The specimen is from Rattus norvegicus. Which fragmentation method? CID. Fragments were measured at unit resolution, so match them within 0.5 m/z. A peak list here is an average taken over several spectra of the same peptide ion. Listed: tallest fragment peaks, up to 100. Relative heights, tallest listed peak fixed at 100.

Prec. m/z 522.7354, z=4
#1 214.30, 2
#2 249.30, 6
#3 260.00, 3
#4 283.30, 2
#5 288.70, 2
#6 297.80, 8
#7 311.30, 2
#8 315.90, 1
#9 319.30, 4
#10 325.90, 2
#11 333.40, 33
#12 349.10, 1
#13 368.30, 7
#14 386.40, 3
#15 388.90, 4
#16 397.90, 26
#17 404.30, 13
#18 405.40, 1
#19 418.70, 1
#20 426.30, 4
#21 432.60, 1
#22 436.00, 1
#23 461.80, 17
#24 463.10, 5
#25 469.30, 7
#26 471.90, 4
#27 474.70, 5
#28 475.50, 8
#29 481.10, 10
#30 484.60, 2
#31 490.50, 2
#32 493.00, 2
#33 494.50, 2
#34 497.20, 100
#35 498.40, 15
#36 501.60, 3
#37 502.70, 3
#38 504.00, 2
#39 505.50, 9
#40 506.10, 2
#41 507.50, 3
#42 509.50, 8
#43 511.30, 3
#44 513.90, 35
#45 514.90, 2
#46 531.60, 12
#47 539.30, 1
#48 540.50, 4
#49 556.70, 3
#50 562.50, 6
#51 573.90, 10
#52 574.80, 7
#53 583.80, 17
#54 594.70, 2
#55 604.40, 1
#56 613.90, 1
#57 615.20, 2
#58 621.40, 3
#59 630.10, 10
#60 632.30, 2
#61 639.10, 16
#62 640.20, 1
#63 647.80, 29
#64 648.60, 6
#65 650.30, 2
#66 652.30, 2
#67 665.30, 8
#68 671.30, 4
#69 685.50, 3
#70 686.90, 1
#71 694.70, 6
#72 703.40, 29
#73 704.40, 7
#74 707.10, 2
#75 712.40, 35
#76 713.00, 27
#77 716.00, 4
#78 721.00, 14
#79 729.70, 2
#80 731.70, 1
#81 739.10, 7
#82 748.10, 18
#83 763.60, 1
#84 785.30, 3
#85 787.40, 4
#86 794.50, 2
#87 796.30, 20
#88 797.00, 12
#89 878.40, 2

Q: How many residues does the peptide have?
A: Its length is 19 residues.

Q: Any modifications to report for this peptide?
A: Yes, it is modified: oxidation on M13.

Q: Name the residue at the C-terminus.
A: Arginine [R].

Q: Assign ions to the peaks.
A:
404.30 → y4
583.80 → y10++
712.40 → y12++ +EQ
748.10 → y13++ +A
796.30 → y14++ +P
368.30 → b4
497.20 → b5 +E
297.80 → b6++ +P
665.30 → b7 +A
333.40 → b7++
397.90 → b8++ +E
461.80 → b9++ +Q
505.50 → b10++ +S
573.90 → b11++ +H
721.00 → b13++ +FM[Oxidation]
481.10 → b13+++
785.30 → b14++ +E
703.40 → y12-H2O++
647.80 → y11++ or b12++
405.40 → y4 M+1
498.40 → b5 M+1

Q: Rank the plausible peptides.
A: RGPGEPAEQSHFM[Oxidation]EDGTAR [secure]

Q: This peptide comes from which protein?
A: Caskin-1 (Caskin1, Q8VHK2), residues 1080 to 1098.

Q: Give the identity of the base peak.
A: The signal at m/z 497.20 is annotated b5: the first 5 residues (RGPGE), charge 1+.

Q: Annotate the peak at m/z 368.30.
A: Ion: b4. m/z: 368.30. Corresponds to the first 4 residues (RGPG), charge 1+.

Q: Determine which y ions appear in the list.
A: y4, y10, y12, y13 and y14.